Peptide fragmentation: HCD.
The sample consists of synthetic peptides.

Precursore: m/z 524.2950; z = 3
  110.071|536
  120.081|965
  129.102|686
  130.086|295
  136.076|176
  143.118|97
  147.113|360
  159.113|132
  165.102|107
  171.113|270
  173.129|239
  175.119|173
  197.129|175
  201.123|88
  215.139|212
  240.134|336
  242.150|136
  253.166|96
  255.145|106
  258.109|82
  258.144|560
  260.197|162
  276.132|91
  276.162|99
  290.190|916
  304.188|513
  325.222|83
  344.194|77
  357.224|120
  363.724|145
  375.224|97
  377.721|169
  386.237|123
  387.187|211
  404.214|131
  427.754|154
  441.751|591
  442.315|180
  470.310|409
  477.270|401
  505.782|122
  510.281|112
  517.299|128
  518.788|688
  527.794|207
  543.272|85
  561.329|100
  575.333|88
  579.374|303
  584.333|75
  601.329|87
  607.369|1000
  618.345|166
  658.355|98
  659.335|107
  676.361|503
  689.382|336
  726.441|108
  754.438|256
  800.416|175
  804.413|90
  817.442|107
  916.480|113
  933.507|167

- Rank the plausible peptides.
  LRSLHFQATLQEK
Chance of being right: 99%

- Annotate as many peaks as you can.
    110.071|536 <imm. H>
  120.081|965 <imm. F>
  129.102|686 <y1-H2O>
  130.086|295 <y1-NH3>
  136.076|176 <?>
  143.118|97 <?>
  147.113|360 <y1>
  159.113|132 <?>
  165.102|107 <?>
  171.113|270 <?>
  173.129|239 <internal SL-CO>
  175.119|173 <?>
  197.129|175 <internal TL-H2O>
  201.123|88 <internal SL>
  215.139|212 <internal TL>
  240.134|336 <?>
  242.150|136 <internal LQ>
  253.166|96 <b2-NH3>
  255.145|106 <?>
  258.109|82 <internal QE>
  258.144|560 <y2-H2O>
  260.197|162 <?>
  276.132|91 <internal FQ>
  276.162|99 <?>
  290.190|916 <?>
  304.188|513 <b5++>
  325.222|83 <?>
  344.194|77 <?>
  357.224|120 <b3>
  363.724|145 <?>
  375.224|97 <?>
  377.721|169 <b6++>
  386.237|123 <?>
  387.187|211 <y3-NH3>
  404.214|131 <y3>
  427.754|154 <?>
  441.751|591 <b7++>
  442.315|180 <a4>
  470.310|409 <b4>
  477.270|401 <b8++>
  505.782|122 <?>
  510.281|112 <?>
  517.299|128 <y4>
  518.788|688 <b9-H2O++>
  527.794|207 <b9++>
  543.272|85 <?>
  561.329|100 <?>
  575.333|88 <b10-H2O++>
  579.374|303 <a5>
  584.333|75 <b10++>
  601.329|87 <?>
  607.369|1000 <b5>
  618.345|166 <y5>
  658.355|98 <?>
  659.335|107 <?>
  676.361|503 <?>
  689.382|336 <y6>
  726.441|108 <a6>
  754.438|256 <b6>
  800.416|175 <y7-NH3>
  804.413|90 <?>
  817.442|107 <y7>
  916.480|113 <?>
  933.507|167 <?>

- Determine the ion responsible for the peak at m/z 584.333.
  At m/z 584.333: b10++, corresponding to the first 10 residues (LRSLHFQATL), charge 2+.